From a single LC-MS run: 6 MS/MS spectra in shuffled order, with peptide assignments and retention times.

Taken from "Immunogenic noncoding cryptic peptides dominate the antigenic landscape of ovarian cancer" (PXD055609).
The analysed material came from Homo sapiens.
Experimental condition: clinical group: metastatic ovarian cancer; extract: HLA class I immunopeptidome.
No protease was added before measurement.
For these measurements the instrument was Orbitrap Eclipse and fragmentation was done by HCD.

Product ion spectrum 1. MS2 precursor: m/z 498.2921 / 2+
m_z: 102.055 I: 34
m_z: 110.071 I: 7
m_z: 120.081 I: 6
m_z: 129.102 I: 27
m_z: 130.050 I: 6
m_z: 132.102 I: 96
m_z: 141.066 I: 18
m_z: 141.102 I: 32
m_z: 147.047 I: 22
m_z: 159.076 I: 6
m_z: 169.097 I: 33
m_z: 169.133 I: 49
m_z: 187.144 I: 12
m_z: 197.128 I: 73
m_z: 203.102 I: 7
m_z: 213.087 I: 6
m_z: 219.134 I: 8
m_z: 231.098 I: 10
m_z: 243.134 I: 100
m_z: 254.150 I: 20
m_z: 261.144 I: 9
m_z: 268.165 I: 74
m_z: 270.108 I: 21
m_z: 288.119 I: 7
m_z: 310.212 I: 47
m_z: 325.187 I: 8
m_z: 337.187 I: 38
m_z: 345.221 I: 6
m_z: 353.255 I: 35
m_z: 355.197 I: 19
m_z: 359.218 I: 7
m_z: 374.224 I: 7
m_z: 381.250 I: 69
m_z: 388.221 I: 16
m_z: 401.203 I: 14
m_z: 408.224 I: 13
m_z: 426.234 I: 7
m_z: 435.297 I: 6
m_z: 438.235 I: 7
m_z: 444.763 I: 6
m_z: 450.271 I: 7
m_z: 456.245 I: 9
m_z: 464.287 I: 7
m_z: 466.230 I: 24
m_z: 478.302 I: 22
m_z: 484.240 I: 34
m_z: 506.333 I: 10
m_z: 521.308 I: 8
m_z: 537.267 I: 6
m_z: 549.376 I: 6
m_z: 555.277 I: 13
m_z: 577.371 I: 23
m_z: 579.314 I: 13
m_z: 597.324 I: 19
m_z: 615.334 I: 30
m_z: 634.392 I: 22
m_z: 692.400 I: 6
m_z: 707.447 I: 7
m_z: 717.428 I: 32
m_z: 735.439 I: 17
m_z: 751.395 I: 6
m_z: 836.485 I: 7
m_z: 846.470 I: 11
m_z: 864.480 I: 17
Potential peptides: {"APVLPVGTEL": 0.99}
Peaks accounted for: 102.055: E immonium | 132.102: y1 | 141.066: internal GT-H2O | 141.102: a2 | 159.076: internal GT | 169.097: b2 | 169.133: internal PV-CO | 197.128: internal PV | 203.102: internal TE-CO | 213.087: internal TE-H2O | 231.098: internal TE | 243.134: y2-H2O | 254.150: internal PVG | 261.144: y2 | 268.165: b3 | 270.108: internal GTE-H2O | 288.119: internal GTE | 310.212: internal PVL | 353.255: a4 | 355.197: internal PVGT | 381.250: b4 | 401.203: y4-H2O | 478.302: b5 | 484.240: internal PVGTE | 506.333: internal PVLPV | 549.376: a6 | 577.371: b6 | 597.324: y6-H2O | 615.334: y6 | 634.392: b7 | 707.447: a8 | 717.428: b8-H2O | 735.439: b8 | 836.485: a9 | 846.470: b9-H2O | 864.480: b9
Recorded at 92.2 min

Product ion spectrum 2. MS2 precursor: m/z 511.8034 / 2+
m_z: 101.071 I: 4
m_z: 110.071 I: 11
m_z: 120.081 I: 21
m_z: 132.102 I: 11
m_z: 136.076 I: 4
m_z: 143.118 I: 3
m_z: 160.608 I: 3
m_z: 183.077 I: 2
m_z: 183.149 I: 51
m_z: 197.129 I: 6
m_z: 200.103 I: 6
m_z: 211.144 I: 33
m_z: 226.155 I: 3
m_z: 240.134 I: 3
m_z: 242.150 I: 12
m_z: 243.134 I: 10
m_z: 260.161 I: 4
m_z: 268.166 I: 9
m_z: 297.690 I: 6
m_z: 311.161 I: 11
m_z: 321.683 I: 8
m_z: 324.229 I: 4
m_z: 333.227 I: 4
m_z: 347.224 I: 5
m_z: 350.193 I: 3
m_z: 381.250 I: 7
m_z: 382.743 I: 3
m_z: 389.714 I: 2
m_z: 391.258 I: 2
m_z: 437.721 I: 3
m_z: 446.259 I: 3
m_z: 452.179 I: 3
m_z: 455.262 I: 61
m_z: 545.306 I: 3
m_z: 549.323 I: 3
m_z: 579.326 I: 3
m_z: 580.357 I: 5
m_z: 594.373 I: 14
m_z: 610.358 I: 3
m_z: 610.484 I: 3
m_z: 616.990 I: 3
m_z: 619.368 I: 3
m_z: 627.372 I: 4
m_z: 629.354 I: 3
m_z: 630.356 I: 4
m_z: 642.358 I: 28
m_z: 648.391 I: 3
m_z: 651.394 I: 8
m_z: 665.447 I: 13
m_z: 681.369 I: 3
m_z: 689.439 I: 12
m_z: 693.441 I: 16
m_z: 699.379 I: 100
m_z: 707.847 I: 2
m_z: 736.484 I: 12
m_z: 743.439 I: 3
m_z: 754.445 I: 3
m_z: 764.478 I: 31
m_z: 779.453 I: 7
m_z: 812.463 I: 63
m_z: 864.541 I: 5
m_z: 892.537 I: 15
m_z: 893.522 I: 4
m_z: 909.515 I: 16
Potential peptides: {"LPLGPGREAL": 0.99}
Peaks accounted for: 132.102: y1 | 183.149: a2 | 211.144: b2 | 268.166: internal PLG | 321.683: y6^2 | 324.229: b3 | 350.193: y7^2 | 381.250: b4 | 446.259: b9^2 | 455.262: y9^2 | 545.306: y5 | 642.358: y6 | 681.369: y7-H2O | 699.379: y7 | 812.463: y8 | 909.515: y9
Recorded at 60.1 min

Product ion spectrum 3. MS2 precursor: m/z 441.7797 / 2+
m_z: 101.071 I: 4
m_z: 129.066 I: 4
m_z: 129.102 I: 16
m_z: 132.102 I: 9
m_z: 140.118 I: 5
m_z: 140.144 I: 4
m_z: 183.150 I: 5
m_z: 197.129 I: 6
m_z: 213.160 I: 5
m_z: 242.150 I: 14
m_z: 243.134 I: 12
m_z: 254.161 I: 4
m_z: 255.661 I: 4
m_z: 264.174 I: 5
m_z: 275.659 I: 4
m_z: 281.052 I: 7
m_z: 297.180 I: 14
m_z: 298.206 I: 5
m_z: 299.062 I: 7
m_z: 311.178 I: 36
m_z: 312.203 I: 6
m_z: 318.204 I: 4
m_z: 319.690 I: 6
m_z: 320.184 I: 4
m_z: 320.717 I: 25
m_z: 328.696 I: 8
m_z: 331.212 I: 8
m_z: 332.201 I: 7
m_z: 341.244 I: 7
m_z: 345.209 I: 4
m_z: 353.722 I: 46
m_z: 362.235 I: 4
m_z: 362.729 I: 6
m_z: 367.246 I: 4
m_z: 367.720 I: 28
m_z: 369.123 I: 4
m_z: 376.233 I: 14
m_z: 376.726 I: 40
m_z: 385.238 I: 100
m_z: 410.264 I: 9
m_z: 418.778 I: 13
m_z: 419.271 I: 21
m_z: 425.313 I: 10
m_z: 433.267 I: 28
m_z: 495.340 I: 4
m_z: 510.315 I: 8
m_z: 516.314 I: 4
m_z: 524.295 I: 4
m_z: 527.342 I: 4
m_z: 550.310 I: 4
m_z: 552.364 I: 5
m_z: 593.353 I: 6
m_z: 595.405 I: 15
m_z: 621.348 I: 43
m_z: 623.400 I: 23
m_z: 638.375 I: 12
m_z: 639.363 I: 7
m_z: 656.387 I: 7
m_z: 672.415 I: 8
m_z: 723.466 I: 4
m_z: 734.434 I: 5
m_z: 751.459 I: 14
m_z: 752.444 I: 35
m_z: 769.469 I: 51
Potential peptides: {"LPRKGAQL": 0.99}
Peaks accounted for: 101.071: Q immonium | 129.066: internal GA | 132.102: y1 | 183.150: a2 | 242.150: y2-H2O | 243.134: y2-NH3 | 254.161: internal PR | 312.203: b6^2 | 367.246: b3 | 367.720: b7-NH3^2 | 376.233: b7^2 | 376.726: y7-NH3^2 | 385.238: y7^2 | 433.267: precursor-NH3^2 | 495.340: b4 | 510.315: internal PRKGA | 516.314: y5 | 552.364: b5 | 595.405: a6 | 623.400: b6 | 638.375: internal PRKGAQ | 672.415: y6 | 723.466: a7 | 734.434: b7-NH3 | 751.459: b7 | 752.444: y7-NH3 | 769.469: y7
Recorded at 21.6 min

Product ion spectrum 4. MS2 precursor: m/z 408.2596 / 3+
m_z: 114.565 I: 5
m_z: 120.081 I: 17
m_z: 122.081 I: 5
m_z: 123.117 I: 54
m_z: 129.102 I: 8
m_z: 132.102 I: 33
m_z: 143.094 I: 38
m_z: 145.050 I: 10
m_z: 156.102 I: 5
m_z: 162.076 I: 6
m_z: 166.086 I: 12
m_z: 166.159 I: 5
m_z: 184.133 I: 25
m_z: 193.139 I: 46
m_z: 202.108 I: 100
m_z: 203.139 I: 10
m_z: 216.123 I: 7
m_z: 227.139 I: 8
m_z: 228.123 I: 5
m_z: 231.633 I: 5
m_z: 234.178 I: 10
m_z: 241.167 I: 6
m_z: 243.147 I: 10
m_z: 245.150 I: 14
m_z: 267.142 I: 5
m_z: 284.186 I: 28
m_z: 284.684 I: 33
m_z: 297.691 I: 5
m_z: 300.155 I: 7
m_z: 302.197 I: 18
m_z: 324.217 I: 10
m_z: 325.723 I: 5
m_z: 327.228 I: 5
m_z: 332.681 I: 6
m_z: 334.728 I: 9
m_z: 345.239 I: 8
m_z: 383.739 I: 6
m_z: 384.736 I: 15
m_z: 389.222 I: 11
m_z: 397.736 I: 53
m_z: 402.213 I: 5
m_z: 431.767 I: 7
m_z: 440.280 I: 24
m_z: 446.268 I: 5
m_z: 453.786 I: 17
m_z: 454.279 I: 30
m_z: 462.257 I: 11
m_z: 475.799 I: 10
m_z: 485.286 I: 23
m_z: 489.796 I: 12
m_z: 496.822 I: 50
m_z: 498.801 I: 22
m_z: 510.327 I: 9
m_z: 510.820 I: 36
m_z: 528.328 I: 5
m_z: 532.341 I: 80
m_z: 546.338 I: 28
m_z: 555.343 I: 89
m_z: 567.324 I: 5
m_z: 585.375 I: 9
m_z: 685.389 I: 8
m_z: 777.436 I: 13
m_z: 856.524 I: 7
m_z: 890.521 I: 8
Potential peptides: {"LPRAEARLLAL": 0.99}
Peaks accounted for: 132.102: y1 | 203.139: y2 | 384.736: y7-NH3^2 | 389.222: b7-NH3^2 | 397.736: b7^2 | 454.279: b8^2 | 510.820: b9^2 | 546.338: b10^2 | 555.343: y10^2 | 567.324: b5 | 777.436: b7-NH3 | 856.524: y8 | 890.521: b8-NH3
Recorded at 65.7 min

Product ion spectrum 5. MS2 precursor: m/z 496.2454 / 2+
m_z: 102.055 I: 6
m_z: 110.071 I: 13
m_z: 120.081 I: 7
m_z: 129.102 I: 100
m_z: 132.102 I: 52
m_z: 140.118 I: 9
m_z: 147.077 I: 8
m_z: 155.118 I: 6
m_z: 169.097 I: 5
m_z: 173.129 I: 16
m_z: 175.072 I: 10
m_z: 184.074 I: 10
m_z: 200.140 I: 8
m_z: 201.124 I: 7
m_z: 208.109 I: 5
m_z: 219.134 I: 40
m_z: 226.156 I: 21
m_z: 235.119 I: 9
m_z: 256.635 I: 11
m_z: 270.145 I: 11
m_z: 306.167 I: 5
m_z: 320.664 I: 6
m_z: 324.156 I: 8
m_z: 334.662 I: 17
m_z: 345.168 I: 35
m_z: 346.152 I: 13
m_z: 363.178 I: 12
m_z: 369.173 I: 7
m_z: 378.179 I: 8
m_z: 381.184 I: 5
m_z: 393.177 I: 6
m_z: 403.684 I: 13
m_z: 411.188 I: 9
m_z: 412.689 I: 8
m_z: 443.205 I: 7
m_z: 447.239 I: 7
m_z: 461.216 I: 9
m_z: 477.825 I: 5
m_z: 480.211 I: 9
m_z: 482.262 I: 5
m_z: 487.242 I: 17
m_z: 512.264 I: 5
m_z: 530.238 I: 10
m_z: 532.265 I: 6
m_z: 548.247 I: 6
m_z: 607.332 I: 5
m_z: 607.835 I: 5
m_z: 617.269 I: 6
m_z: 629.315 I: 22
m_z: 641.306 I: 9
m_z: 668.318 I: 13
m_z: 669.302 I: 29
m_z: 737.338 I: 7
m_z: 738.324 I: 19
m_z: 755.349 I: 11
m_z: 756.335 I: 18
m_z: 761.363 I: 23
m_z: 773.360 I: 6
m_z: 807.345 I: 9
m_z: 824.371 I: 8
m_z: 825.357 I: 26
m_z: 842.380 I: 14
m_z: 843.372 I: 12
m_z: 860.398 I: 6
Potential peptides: {"QPHPPESSL": 0.99}
Peaks accounted for: 102.055: E immonium | 110.071: H immonium | 132.102: y1 | 147.077: internal SS-CO | 175.072: internal SS | 201.124: y2-H2O | 208.109: b2-H2O | 219.134: y2 | 235.119: internal PH | 306.167: y3 | 324.156: internal PPE | 334.662: b6-H2O^2 | 345.168: b3-H2O | 346.152: b3-NH3 | 363.178: b3 | 378.179: b7-H2O^2 | 411.188: internal PPES | 443.205: b4-NH3 | 461.216: internal HPPE | 487.242: precursor-H2O^2 | 532.265: y5 | 629.315: y6 | 668.318: b6-H2O | 669.302: b6-NH3 | 755.349: b7-H2O | 756.335: b7-NH3 | 773.360: b7 | 842.380: b8-H2O | 843.372: b8-NH3 | 860.398: b8
Recorded at 32.5 min

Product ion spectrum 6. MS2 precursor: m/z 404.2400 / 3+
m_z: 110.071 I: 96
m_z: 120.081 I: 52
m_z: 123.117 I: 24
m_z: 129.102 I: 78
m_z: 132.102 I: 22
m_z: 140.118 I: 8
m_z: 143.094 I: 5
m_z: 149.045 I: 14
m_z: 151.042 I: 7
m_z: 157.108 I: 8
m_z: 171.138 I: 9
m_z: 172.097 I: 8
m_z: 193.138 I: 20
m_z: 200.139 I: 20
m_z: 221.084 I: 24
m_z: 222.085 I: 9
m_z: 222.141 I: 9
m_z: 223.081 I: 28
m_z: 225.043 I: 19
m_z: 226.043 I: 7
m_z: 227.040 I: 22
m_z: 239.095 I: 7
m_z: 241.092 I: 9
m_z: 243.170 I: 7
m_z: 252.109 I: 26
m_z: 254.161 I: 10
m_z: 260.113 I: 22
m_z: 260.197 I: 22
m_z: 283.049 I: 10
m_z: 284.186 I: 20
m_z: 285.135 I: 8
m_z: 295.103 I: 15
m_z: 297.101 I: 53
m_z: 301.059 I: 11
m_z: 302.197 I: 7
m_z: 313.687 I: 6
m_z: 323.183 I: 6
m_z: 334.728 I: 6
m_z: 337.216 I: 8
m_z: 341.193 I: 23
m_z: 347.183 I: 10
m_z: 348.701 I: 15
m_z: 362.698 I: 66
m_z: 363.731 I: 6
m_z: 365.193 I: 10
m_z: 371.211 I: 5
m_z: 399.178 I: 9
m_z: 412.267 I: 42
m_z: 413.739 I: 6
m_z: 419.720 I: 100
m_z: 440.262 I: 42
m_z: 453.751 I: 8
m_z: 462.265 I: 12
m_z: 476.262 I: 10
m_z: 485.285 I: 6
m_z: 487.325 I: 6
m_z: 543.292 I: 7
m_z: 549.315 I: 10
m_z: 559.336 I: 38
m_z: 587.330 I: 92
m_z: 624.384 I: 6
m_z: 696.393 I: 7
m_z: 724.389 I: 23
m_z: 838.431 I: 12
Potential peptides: {"RPSVFHNIKL": 0.99}
Peaks accounted for: 110.071: H immonium | 120.081: F immonium | 132.102: y1 | 243.170: y2-NH3 | 252.109: internal HN | 254.161: b2 | 260.197: y2 | 285.135: internal FH | 323.183: b3-H2O | 341.193: b3 | 362.698: b6^2 | 365.193: internal HNI | 399.178: internal FHN | 412.267: a4 | 419.720: b7^2 | 440.262: b4 | 476.262: b8^2 | 487.325: y4 | 559.336: a5 | 587.330: b5 | 624.384: y5 | 696.393: a6 | 724.389: b6 | 838.431: b7
Recorded at 45.4 min